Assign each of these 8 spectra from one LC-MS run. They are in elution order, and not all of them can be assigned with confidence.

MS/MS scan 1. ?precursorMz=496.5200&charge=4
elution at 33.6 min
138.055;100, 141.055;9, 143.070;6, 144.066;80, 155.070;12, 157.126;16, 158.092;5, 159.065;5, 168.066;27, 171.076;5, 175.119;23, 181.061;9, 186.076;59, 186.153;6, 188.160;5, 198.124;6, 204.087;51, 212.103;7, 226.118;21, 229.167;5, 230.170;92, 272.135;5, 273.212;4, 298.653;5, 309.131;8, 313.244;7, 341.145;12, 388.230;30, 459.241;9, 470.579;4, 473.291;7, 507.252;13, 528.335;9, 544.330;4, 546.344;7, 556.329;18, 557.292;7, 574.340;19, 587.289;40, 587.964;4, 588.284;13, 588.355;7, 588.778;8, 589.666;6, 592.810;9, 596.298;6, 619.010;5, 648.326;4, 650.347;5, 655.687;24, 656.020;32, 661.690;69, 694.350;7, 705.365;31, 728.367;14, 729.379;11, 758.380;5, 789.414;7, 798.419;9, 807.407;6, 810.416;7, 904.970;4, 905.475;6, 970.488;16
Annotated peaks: 230.170 [cleaved tag] | 661.690 [prec^3] | 705.365 [y13^2] | 388.230 [y3] | 175.119 [y1] | 574.340 [b3] | 556.329 [b3-H2O] | 728.367 [y6] | 798.419 [b13^2] | 592.810 [y11^2] | 557.292 [y10^2] | 546.344 [a3] | 789.414 [b13-H2O^2] | 905.475 [b15^2 iso1] | 589.666 [y14^3] | 272.135 [y2-NH3] | 158.092 [y1-NH3] | 470.579 [y13^3] | 648.326 [y12-NH3^2] | 904.970 [b15^2]
Assignment: ESK[TMT6plex]PQAGTARPQDVNR (90%)

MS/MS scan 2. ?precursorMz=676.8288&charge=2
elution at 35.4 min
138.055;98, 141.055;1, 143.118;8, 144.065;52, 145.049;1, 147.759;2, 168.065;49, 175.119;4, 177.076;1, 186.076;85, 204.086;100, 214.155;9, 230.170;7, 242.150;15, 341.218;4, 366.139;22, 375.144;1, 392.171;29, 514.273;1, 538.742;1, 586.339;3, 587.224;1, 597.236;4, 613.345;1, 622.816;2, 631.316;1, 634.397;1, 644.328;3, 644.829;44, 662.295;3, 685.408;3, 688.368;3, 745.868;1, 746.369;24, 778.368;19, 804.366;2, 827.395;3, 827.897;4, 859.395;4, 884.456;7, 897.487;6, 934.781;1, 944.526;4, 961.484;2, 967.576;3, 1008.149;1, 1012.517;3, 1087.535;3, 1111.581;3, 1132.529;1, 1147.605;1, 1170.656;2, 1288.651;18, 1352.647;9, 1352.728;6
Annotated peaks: 644.829 [prec-CH4SO^2] | 392.171 [y3] | 1352.647 [prec] | 230.170 [cleaved tag] | 897.487 [b7-CH4SO] | 175.119 [y1] | 586.339 [b4-CH4SO] | 685.408 [b5-CH4SO] | 961.484 [b7] | 804.366 [y7] | 375.144 [y3-NH3] | 587.224 [y5-NH3]
Assignment: [TMT6plex]-M[Oxidation]ATTVPDGC[Carbamidomethyl]R (45%)

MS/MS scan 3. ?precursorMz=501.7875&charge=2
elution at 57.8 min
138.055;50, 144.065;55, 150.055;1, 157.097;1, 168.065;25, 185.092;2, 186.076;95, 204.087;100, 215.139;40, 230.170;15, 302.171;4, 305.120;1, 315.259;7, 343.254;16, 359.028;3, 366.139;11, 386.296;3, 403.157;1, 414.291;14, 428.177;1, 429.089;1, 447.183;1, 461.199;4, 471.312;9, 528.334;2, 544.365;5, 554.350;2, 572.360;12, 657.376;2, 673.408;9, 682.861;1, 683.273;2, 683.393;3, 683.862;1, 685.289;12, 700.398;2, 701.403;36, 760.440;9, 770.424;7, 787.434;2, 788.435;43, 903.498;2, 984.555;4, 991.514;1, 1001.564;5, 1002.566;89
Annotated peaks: 1002.566 [prec] | 788.435 [b6] | 215.139 [y2] | 701.403 [b5] | 343.254 [b1] | 230.170 [cleaved tag] | 414.291 [b2] | 572.360 [b4] | 471.312 [b3] | 760.440 [a6] | 673.408 [a5] | 315.259 [a1] | 770.424 [b6-H2O] | 544.365 [a4] | 302.171 [y3] | 683.393 [b5-H2O] | 386.296 [a2] | 554.350 [b4-H2O]
Assignment: [TMT6plex]-LAGTESPV (99%)

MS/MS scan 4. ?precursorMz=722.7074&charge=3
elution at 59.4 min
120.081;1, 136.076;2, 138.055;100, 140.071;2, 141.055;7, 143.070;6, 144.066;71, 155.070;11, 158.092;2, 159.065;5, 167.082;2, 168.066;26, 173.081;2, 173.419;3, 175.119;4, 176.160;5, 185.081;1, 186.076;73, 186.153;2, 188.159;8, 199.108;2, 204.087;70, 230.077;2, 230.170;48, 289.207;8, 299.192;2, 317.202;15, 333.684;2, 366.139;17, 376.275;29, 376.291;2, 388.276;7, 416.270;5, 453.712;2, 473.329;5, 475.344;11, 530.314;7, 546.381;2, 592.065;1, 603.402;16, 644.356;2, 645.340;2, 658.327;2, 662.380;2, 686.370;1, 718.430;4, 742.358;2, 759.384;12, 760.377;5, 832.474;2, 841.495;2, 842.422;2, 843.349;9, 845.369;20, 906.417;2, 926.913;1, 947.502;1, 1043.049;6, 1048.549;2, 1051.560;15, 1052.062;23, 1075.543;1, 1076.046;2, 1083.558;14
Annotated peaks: 230.170 [cleaved tag] | 376.275 [y1] | 603.402 [y4] | 317.202 [b1] | 1083.558 [prec^2] | 759.384 [b5] | 475.344 [y2] | 289.207 [a1] | 530.314 [b3] | 388.276 [a2] | 416.270 [b2] | 718.430 [y5] | 906.417 [b6] | 842.422 [b6-CH4SO] | 644.356 [b4] | 832.474 [y6] | 1048.549 [y8] | 546.381 [y3] | 742.358 [b5-NH3] | 947.502 [y7]
Assignment: [TMT6plex]-SVNNDM[Oxidation]IVTDNN[Deamidated]GAVK[TMT6plex] (99%)

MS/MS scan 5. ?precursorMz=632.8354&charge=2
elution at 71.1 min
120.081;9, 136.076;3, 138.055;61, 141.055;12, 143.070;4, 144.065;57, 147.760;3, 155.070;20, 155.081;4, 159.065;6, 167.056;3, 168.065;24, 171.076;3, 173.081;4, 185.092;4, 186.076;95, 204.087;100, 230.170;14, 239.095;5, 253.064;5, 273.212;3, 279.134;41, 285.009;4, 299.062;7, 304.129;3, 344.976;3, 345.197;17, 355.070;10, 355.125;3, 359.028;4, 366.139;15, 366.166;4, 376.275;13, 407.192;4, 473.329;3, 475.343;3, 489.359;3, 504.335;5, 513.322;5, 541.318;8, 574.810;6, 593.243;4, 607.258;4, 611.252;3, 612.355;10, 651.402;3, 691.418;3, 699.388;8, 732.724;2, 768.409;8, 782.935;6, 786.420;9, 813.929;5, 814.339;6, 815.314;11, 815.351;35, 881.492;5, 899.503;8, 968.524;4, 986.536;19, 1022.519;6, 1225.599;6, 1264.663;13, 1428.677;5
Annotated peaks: 279.134 [y2] | 986.536 [b8] | 345.197 [b1] | 230.170 [cleaved tag] | 1264.663 [prec] | 612.355 [b4] | 786.420 [b6] | 541.318 [b3] | 699.388 [b5] | 899.503 [b7] | 768.409 [b6-H2O] | 513.322 [a3] | 881.492 [b7-H2O] | 968.524 [b8-H2O] | 366.166 [y3] | 136.076 [Imm-Y]
Assignment: [TMT6plex]-DPVASSLSPY (99%)

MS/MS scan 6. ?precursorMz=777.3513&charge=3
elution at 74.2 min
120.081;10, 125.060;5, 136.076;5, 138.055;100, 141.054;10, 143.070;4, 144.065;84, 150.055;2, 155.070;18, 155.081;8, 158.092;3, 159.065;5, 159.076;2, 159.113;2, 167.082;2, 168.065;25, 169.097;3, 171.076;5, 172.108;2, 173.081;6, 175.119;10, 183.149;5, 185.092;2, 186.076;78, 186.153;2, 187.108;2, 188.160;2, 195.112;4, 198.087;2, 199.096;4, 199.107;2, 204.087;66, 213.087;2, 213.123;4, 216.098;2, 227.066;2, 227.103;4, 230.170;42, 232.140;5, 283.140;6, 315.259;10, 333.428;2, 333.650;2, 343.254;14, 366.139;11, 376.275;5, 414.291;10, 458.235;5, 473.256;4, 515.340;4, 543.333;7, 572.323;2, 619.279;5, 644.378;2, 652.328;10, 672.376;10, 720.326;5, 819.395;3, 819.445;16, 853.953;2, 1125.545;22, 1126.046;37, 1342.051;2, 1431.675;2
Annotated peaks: 230.170 [cleaved tag] | 819.445 [b5] | 343.254 [b1] | 315.259 [a1] | 672.376 [b4] | 414.291 [b2] | 175.119 [y1] | 120.081 [Imm-F] | 543.333 [b3] | 619.279 [y6] | 720.326 [y7] | 515.340 [a3] | 819.395 [y8] | 158.092 [y1-NH3] | 644.378 [a4]
Assignment: [TMT6plex]-LAEEFPGQS[Phospho]QDVTGGSQDR (80%)

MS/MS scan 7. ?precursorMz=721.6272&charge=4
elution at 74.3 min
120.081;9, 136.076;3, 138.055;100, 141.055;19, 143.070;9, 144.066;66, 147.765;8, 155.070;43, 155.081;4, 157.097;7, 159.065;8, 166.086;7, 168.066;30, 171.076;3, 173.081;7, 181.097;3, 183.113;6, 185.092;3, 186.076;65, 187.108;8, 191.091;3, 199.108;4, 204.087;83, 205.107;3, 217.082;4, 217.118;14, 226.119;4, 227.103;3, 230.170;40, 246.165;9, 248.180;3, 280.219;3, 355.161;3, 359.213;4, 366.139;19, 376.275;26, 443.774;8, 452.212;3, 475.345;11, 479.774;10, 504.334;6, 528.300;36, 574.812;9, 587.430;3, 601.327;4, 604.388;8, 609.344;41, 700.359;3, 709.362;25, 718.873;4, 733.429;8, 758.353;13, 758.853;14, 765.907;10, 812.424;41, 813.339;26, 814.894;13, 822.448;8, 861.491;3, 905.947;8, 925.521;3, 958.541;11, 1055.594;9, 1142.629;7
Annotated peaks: 230.170 [cleaved tag] | 528.300 [y7^2] | 376.275 [y1] | 709.362 [b9-H3PO4^2] | 758.853 [b9^2 iso1] | 758.353 [b9^2] | 814.894 [b10^2] | 475.345 [y2] | 958.541 [y6] | 765.907 [b10-H3PO4^2] | 479.774 [y6^2] | 1055.594 [y7] | 443.774 [b4-H3PO4^2] | 733.429 [y4] | 822.448 [b11-H3PO4^2] | 604.388 [y3] | 905.947 [b12-H2O^2] | 1142.629 [y8] | 601.327 [b7-H3PO4^2] | 587.430 [b1] | 861.491 [y5] | 452.212 [int. PPQE] | 355.161 [int. PQE]
Assignment: [TMT6plex]-K[TMT6plex]TES[Phospho]GEETDLISPPQEEVK[TMT6plex] (50%) or [TMT6plex]-K[TMT6plex]T[Phospho]ESGEETDLISPPQEEVK[TMT6plex] (45%)

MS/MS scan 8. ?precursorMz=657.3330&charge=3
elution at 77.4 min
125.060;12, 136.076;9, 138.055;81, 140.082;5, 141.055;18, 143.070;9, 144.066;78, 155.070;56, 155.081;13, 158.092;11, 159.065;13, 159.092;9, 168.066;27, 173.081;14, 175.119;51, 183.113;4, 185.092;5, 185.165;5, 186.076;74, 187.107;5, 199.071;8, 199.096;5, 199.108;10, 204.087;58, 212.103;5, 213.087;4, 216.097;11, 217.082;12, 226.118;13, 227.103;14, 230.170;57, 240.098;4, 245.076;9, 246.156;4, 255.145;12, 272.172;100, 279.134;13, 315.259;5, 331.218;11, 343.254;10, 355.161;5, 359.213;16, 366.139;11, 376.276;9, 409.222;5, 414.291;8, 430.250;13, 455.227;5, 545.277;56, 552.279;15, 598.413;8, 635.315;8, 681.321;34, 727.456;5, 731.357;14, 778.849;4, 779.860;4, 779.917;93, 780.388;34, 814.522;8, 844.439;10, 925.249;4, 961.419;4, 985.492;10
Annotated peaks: 272.172 [y2] | 230.170 [cleaved tag] | 545.277 [b3] | 175.119 [y1] | 359.213 [b1] | 731.357 [b4] | 430.250 [b2] | 226.118 [int. AGP] | 255.145 [y2-NH3] | 158.092 [y1-NH3] | 331.218 [a1] | 844.439 [b5] | 985.492 [prec^2] | 159.092 [Imm-W] | 212.103 [int. GPG] | 355.161 [int. PGAE]
Assignment: [TMT6plex]-EAN[Deamidated]WLVAGPGAETGDPR (70%)

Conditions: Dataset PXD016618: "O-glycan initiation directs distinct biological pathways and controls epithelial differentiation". The sample under study is from Homo sapiens. The study asks which biological pathways depend on each of the three main O-glycan initiating enzymes (GalNAc-T1, T2, T3) in keratinocytes. Isogenic HaCaT knockout lines were compared with wild type using transcriptomics, phosphoproteomics and differential O-glycoproteomics. These runs are high pH fractions of one TMT10plex-labelled mix of wild type and knockout clones, enriched for O-glycopeptides by Jacalin lectin. Sample details: run type: fraction series; strain: HaCaT; material: keratinocyte cell line; extract: Jacalin lectin enriched desialylated O-glycopeptides; method: TMT10plex, Orbitrap Fusion, HCD/ETD; mixed conditions: wild type, GALNT1 knockout, GALNT2 knockout, GALNT3 knockout (three clones each); fraction: high pH fraction 2. Digestion enzyme: trypsin.